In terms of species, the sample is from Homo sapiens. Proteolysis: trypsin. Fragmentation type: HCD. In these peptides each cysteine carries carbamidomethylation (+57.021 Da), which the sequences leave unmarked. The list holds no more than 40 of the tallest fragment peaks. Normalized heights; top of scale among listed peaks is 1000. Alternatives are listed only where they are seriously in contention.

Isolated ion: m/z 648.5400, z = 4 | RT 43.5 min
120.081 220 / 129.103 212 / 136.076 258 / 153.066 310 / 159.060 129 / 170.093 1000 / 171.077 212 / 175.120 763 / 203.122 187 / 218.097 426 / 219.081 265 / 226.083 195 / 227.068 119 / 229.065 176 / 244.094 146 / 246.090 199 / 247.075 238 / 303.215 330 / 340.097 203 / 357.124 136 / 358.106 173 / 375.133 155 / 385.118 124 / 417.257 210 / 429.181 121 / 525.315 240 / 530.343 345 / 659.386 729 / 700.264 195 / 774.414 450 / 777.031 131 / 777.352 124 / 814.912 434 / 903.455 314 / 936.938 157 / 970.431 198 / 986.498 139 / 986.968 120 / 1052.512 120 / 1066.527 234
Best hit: NMQDMVEDYRN(deam)KYEDEINKR
ID confidence: 90%
Molecular formula: C107H167N31O40S2 | Mass error: -4.6 ppm | Explained intensity: 57% | Bond coverage: 11 of 19 | Source protein: Keratin, type II cytoskeletal 1 (KRT1, P04264) | Residues: 258-277 | Protein's organism: Homo sapiens | Neutral mass: 2590.131 Da | Order taken from the database: N1-M2, Q3-V6, E7-D8, Y9-K12
Fragment matches: y1 at 175.120, y2 at 303.215, y3 at 417.257, y4 at 530.343, y5 at 659.386, y6 at 774.414, y7 at 903.455, y8 at 1066.527, y12++ at 814.912, y14++ at 936.938, b2 at 246.090, b2-NH3 at 229.065, b3-NH3 at 357.124, a2 at 218.097, int(DM-CO) at 219.081, int(QD) at 244.094, int(DM) at 247.075, int(MQD) at 375.133, imm(Y) at 136.076